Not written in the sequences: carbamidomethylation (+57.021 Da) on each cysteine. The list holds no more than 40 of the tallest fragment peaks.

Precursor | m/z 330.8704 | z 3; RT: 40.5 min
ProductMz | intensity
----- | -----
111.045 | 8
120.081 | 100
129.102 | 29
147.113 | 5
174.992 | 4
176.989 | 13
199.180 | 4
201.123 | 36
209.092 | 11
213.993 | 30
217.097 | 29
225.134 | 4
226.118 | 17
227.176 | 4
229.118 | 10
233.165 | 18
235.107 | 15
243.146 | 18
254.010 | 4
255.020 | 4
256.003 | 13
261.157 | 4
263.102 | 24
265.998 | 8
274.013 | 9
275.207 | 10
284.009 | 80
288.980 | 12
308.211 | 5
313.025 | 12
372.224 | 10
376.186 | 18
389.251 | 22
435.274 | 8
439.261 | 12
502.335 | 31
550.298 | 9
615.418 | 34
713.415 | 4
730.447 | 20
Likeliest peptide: LFDLLNKK
Confidence: confident
Elemental formula: C47H79N11O12 | Intensity explained: 61% | Protein match: Kinesin-like protein KIF2C (KIF2C, Q99661) | Position in protein: 409-416 | Taxon: Homo sapiens | Neutral mass: 989.589 Da
Peak labels: 120.081 -> immonium F; 129.102 -> y1-H2O; 147.113 -> y1; 199.180 -> internal LL-CO; 201.123 -> internal DL-CO; 227.176 -> internal LL; 229.118 -> internal DL; 233.165 -> a2; 235.107 -> internal FD-CO; 243.146 -> b2-H2O; 261.157 -> b2; 263.102 -> internal FD; 275.207 -> y2; 308.211 -> y5 2+; 372.224 -> y3-NH3; 376.186 -> b3; 389.251 -> y3; 439.261 -> y7 2+; 502.335 -> y4; 615.418 -> y5; 713.415 -> y6-NH3; 730.447 -> y6

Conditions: Sample origin: Homo sapiens. Digestion: trypsin. The method of fragmentation was HCD.